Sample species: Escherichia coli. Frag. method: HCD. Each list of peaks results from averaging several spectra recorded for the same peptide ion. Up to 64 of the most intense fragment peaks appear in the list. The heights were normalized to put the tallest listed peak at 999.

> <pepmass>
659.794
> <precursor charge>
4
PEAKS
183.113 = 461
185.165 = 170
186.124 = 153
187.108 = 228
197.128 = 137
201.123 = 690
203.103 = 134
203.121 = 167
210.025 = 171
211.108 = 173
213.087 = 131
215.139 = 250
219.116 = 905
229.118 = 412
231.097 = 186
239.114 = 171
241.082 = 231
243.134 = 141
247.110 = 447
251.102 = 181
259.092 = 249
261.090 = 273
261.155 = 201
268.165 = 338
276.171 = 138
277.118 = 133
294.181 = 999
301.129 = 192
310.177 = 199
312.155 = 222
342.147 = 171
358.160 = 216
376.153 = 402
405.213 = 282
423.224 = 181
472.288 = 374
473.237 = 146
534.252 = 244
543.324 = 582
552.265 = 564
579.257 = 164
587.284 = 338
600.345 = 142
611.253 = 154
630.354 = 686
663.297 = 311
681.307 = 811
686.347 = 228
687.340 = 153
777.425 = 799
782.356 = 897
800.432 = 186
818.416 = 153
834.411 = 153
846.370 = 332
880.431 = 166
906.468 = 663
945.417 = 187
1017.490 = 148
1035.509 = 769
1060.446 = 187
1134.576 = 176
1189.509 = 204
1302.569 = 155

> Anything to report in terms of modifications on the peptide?
Yes, the peptide has oxidation on M1.

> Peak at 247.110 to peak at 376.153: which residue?
Observed difference: 129.043. Matching residue: glutamate (E). Residue mass: 129.043.

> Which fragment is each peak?
183.113: b2-64 | 219.116: a2 | 247.110: b2 | 276.171: y2-18 | 294.181: y2 | 312.155: b3-64 | 358.160: internal-LED | 376.153: b3 | 405.213: y3-18 | 423.224: y3 | 534.252: y4-18 | 552.265: y4 | 611.253: b10(2+) | 663.297: y5-18 | 681.307: y5 | 782.356: y6 | 846.370: b14(2+) | 945.417: y7 | 1060.446: y8 | 1302.569: y10

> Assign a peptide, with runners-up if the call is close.
* M[+15.9949]VEMGKYDNHLLEDYTEEEFK (0.98)

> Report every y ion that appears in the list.
y2, y3, y4, y5, y6, y7, y8 and y10.

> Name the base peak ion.
The ion y2 gives the peak at m/z 294.181; it corresponds to the last 2 residues (FK), charge 1+.

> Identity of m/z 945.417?
Peak at m/z 945.417, assigned y7: the last 7 residues (YTEEEFK), charge 1+.